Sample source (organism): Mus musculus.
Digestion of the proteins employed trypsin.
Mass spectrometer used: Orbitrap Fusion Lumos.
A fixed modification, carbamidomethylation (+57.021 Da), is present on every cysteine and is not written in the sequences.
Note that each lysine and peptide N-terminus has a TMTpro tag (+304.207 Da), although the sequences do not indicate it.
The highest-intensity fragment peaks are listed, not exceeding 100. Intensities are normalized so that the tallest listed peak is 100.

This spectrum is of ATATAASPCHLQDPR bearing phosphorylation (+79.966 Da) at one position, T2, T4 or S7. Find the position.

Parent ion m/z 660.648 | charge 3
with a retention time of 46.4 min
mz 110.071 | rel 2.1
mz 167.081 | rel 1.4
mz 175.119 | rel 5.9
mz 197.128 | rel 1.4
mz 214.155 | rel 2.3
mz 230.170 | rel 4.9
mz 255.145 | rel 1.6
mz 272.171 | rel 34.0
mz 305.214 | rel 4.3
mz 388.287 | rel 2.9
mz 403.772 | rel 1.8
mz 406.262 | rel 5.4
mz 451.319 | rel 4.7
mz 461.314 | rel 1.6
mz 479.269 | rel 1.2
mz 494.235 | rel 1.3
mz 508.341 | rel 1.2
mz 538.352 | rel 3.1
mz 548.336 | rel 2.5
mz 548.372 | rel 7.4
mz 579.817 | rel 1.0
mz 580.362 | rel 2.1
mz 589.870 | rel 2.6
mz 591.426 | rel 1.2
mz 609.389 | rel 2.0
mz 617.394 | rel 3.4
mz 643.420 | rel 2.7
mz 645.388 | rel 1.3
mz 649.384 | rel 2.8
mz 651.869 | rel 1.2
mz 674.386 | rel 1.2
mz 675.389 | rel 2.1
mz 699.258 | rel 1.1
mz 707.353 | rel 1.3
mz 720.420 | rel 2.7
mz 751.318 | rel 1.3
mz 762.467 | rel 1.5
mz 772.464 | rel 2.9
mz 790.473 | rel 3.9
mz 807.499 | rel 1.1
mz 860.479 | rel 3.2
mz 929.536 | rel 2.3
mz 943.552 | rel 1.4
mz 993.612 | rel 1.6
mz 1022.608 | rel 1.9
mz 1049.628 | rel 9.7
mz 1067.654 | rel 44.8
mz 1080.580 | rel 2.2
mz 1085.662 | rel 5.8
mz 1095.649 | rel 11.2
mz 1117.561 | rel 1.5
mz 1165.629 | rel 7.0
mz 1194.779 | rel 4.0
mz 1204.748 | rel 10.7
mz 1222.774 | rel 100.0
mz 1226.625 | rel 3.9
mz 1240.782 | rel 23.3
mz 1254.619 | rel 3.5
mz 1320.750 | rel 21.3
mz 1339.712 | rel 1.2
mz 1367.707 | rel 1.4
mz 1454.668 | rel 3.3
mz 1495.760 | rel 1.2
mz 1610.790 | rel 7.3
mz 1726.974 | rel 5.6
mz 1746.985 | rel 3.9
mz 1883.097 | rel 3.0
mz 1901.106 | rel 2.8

Compatible with b4 at 649.384 and b5 at 720.420: S7. Not compatible: T4. Looking at b3 at 548.336, b4 at 649.384 and b5 at 720.420, the match is with S7, not with T2. S7 is the modified position, so the peptide reads ATATAAS(ph)PCHLQDPR.

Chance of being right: 98%
Fragment matches: [(175.119, "y1"), (272.171, "y2"), (548.336, "b3"), (649.384, "b4"), (720.420, "b5"), (255.145, "y2-NH3"), (860.479, "b7-H3PO4"), (1117.561, "b9-H3PO4"), (1254.619, "b10-H3PO4"), (1367.707, "b11-H3PO4"), (1495.760, "b12-H3PO4"), (1610.790, "b13-H3PO4"), (110.071, "imm(H)"), (305.214, "whole tag")]